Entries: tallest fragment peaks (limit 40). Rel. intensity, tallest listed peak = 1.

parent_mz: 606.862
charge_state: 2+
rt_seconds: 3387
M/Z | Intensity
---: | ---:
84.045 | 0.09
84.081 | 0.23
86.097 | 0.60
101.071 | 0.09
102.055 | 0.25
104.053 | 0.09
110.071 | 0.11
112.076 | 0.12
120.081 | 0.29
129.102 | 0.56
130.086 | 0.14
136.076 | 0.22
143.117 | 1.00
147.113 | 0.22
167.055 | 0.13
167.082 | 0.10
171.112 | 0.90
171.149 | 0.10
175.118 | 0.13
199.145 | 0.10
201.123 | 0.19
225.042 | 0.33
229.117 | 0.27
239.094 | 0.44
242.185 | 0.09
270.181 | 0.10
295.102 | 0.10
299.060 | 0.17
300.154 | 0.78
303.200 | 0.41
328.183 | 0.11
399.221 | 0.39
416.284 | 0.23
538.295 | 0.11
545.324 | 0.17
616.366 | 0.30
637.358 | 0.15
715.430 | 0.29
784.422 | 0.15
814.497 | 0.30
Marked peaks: 143.12 is a2, 171.11 is b2, 300.15 is b3, 86.10 is Imm-L/I, 129.10 is y1-H2O, 303.20 is y2, 399.22 is b4, 616.37 is y5, 814.50 is y7, 715.43 is y6, 229.12 is int. VE, 102.06 is Imm-E, 416.28 is y3, 84.08 is Imm-K-NH3, 147.11 is y1, 201.12 is int. VE-CO, 545.32 is y4, 130.09 is y1-NH3, 328.18 is int. VEV, 270.18 is int. LK(+27.99), 199.15 is int. VV, 171.15 is int. VV-CO, 84.05 is Imm-E-H2O, 242.19 is int. LK(+27.99)-CO
Ranking: {"AVEVVVAELK(+27.99)K": "90%"}
Modified residues: formylation on K10 | Elemental formula: C55H97N13O17 | Calculated mass: 1211.7125 Da | Matched intensity: 74% | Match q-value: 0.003

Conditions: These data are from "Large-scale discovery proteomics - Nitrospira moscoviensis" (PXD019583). Sampled organism(s): Nitrospira moscoviensis. Conditions of this sample: run type: fraction series; strain: M-1; genome: NZ_CP011801.1; material: cells; medium: NOB mineral salts medium with nitrite; setting: membrane bioreactor, steady state; extract: soluble protein fraction, high pH reversed-phase fractionated; fraction: high pH fraction 3. Proteolysis: trypsin. Mass spectrometer: Q Exactive.